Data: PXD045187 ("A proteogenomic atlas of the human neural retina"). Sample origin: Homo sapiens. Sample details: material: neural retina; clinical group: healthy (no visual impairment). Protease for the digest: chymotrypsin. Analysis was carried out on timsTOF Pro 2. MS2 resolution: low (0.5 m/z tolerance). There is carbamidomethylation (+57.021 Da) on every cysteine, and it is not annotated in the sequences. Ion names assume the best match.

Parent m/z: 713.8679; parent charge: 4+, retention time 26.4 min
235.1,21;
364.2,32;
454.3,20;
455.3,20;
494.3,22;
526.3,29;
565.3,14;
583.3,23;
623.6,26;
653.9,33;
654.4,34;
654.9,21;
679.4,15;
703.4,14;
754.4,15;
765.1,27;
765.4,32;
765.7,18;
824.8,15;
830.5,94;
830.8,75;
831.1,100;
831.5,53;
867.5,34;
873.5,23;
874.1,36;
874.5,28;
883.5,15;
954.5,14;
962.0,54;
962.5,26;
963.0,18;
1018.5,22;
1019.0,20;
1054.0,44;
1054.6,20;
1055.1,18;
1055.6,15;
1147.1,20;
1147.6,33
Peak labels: 830.5 -> y23^3, 962.0 -> y18^2, 1054.0 -> y20^2, 1147.6 -> y21^2, 653.9 -> y11^2, 364.2 -> b3, 526.3 -> y4, 765.1 -> b15-H2O^2 or y21^3, 1018.5 -> y19^2, 235.1 -> b2, 754.4 -> y6, 883.5 -> y16^2, 703.4 -> y20^3
Leading candidate: AYEPVWAIGTGKTATPQQAQEVHEKL (prob. 90%)
Mods: none
Theoretical neutral mass: 2851.4505 Da
Mass error: -2.8 ppm
Explained intensity: 36%
Cleavages seen: 10 of 25
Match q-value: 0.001
Residues the ladder does not order: A1-Y2, P4-V5, G9-T10, G11-T15, P16-Q20, E21-V22, H23-L26